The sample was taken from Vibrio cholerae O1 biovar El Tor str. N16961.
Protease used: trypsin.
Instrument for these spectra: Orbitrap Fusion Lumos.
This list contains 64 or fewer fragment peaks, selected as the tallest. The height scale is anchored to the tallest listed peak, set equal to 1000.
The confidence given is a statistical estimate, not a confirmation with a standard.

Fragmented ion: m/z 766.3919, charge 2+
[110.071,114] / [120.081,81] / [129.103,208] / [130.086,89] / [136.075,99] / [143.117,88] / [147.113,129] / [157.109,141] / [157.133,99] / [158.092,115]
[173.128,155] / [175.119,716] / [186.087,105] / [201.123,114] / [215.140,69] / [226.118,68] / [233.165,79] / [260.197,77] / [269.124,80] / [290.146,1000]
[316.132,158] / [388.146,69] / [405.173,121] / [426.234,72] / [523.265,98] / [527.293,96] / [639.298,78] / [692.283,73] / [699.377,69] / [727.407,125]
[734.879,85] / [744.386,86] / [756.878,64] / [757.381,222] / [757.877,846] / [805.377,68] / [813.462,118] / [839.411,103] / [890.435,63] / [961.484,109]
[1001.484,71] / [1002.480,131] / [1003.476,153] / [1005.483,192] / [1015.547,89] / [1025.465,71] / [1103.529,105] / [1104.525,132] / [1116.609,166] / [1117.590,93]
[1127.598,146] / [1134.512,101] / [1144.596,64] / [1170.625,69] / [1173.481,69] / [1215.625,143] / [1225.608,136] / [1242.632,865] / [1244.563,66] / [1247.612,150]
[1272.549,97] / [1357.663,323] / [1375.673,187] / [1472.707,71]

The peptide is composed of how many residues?
The peptide is 13 residues long.

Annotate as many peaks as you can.
157.109 is y1-H2O, 158.092 is y1-NH3, 173.128 is int(SI-CO), 175.119 is y1, 201.123 is int(SI), 215.140 is int(LT), 290.146 is y2, 388.146 is y3-NH3, 405.173 is y3, 527.293 is b4, 692.283 is y6, 727.407 is b6, 757.381 is precursor-H2O^2+, 757.877 is precursor-NH3^2+, 805.377 is y7, 1005.483 is y9, 1127.598 is b10, 1225.608 is b11-NH3, 1242.632 is b11, 1247.612 is y11, 1357.663 is b12, 1375.673 is y12

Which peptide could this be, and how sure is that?
RQIESILTGEDDR (very high)

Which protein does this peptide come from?
Phospho-2-dehydro-3-deoxyheptonate aldolase (VC_1507, Q9KRX6), residues 83 to 95.

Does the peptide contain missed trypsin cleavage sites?
It contains 1, located after R1.

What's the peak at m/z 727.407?
You are looking at b6 at m/z 727.407, which corresponds to the first 6 residues (RQIESI), charge 1+.

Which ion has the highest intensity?
m/z 290.146 corresponds to y2, i.e. the last 2 residues (DR), charge 1+.